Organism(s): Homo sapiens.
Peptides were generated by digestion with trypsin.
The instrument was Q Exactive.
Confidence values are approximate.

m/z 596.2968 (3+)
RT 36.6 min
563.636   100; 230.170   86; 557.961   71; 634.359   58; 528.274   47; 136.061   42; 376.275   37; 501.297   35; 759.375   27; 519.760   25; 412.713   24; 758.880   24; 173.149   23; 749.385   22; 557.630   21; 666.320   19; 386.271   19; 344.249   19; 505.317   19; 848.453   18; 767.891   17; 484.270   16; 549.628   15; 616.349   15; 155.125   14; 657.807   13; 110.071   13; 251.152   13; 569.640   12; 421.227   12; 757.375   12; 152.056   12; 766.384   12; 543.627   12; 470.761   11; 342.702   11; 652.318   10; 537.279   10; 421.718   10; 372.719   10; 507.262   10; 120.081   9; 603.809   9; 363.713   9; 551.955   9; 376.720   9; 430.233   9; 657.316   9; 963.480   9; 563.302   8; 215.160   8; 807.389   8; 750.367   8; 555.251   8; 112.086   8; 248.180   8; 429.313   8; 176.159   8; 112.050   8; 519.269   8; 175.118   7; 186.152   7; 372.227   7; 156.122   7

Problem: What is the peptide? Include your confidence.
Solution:
#1 (tmt)-RDS(ph)RDVDEEK(tmt) [99%]

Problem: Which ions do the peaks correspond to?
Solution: 112.086 Imm-R-NH3 | 230.170 tag ion | 251.152 b2^2 | 363.713 b4-H3PO4^2 | 376.275 y1 | 386.271 b1 | 421.227 b5-H3PO4^2 | 470.761 b6-H3PO4^2 | 484.270 b2-NH3 | 501.297 b2 | 505.317 y2 | 528.274 b7-H3PO4^2 | 563.636 precursor-H3PO4^3 | 616.349 y3-H2O | 634.359 y3 | 652.318 y9-H3PO4^2 | 657.316 b9-H3PO4^2 | 749.385 y4 | 848.453 y5 | 963.480 y6

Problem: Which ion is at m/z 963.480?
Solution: m/z 963.480 is identified as y6, representing the last 6 residues (DVDEEK), charge 1+.

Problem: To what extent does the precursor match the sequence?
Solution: m/z calculated: 596.2961. Resulting error: +1.2 ppm.